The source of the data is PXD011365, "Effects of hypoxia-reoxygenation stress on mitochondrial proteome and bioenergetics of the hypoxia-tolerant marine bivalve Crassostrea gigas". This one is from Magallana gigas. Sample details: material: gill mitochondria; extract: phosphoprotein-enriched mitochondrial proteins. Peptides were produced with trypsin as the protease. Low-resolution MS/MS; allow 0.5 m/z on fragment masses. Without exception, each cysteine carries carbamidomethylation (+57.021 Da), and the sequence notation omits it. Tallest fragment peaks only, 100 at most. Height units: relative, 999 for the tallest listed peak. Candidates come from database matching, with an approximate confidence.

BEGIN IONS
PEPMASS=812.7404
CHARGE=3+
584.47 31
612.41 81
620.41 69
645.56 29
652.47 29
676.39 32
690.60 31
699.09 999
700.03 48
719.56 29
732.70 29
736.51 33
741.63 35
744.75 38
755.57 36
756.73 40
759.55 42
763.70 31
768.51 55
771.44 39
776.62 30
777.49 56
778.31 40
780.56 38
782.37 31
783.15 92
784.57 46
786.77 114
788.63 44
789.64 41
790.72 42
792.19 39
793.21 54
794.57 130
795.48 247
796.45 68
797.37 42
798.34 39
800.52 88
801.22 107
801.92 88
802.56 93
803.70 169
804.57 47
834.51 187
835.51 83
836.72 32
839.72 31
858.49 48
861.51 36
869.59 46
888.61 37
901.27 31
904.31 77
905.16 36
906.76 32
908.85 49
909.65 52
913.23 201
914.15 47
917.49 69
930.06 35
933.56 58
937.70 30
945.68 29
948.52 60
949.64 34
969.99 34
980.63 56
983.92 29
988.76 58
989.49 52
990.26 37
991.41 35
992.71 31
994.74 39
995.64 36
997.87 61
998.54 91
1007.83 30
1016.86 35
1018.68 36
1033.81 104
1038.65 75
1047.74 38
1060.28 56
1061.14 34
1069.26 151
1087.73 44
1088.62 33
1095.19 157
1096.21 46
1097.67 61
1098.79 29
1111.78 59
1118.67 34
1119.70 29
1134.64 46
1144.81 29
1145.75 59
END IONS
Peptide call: DAIAAGIFNDLGSGSNVDVCVITK (very strong)
Formula: C104H170N28O37S
Precursor error: -0.4 ppm
Protein match: Proteasome subunit beta (CGI_10011558, K1PVF6)
Protein positions: 196-219
Species: Magallana gigas
Order not fixed by the main ion series: D1-I3, A5-I7, N9-G14, S15-N16, C20-I22, T23-K24
Ion assignments:
913.23 y17++
834.51 y7
1095.19 b22++
1069.26 y21++
1033.81 y20++
801.92 b17++
835.51 y7 13C
612.41 b7
620.41 y5
933.56 y8
1134.64 y10
759.55 b8
719.56 y6